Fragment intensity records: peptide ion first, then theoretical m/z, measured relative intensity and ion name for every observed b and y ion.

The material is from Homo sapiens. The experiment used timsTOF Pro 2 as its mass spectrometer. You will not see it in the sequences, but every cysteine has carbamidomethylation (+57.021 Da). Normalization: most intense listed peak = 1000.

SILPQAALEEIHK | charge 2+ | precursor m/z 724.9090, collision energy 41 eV
1248.6947 | 346 <y11>
1165.6464 | 276 <b11>
1135.6106 | 942 <y10>
1052.5623 | 269 <b10>
1038.5579 | 474 <y9>
923.5197 | 58 <b9>
910.4993 | 808 <y8>
839.4622 | 397 <y7>
768.4250 | 410 <y6>
681.3930 | 410 <b7>
655.3409 | 487 <y5>
610.3559 | 1000 <b6>
526.2984 | 513 <y4>
411.2602 | 436 <b4>
397.2558 | 417 <y3>
284.1717 | 692 <y2>
201.1234 | 436 <b2>

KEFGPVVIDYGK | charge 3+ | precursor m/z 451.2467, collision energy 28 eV
793.4454 | 188 <y7>
757.4243 | 624 <b7>
694.3770 | 937 <y6>
658.3559 | 1000 <b6>
595.3086 | 426 <y5>
559.2875 | 301 <b5>
482.2245 | 632 <y4>
462.2347 | 282 <b4>
405.2133 | 233 <b3>
367.1976 | 395 <y3>
204.1343 | 838 <y2>

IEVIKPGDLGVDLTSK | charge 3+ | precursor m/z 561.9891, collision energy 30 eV
1229.6736 | 267 <y12>
1101.5786 | 257 <y11>
965.5666 | 332 <b9>
832.4775 | 358 <y8>
785.9380 | 1000 <y15++>
721.4167 | 604 <y14++>
719.3934 | 406 <y7>
671.8824 | 428 <y13++>
662.3719 | 374 <y6>
615.3405 | 460 <y12++>
563.3035 | 578 <y5>
551.2930 | 920 <y11++>
448.2766 | 487 <y4>
342.2024 | 519 <b3>
335.1925 | 444 <y3>
243.1339 | 508 <b2>